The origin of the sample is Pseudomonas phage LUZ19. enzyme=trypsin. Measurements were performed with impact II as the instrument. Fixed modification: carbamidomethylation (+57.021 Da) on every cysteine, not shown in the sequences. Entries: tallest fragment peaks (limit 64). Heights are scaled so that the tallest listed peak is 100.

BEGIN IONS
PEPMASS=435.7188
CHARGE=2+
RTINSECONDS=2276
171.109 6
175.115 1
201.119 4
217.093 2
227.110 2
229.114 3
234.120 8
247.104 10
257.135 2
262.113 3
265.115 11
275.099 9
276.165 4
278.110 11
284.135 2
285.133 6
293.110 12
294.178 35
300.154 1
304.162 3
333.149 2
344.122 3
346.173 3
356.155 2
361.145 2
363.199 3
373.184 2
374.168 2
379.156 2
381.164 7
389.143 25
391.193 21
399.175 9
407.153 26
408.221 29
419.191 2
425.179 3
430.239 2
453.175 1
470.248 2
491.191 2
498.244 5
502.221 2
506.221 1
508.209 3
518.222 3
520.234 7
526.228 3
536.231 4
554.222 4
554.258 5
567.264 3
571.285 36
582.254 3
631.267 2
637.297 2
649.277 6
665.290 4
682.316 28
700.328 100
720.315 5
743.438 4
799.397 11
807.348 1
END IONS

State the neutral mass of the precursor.
Neutral mass = 2 × (m/z − 1.00728) = 869.423 Da.

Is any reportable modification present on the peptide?
No, nothing to report.

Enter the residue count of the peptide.
7 residues.

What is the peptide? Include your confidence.
AVEYNFK (near certain)

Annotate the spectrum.
265.115 internal EY-CO; 275.099 internal EY-H2O; 278.110 internal YN; 293.110 internal EY; 294.178 y2; 300.154 b3; 389.143 internal EYN-H2O; 391.193 y3-NH3; 407.153 internal EYN; 408.221 y3; 425.179 internal YNF; 506.221 internal VEYN; 554.222 internal EYNF; 554.258 y4-NH3; 571.285 y4; 682.316 y5-H2O; 700.328 y5; 799.397 y6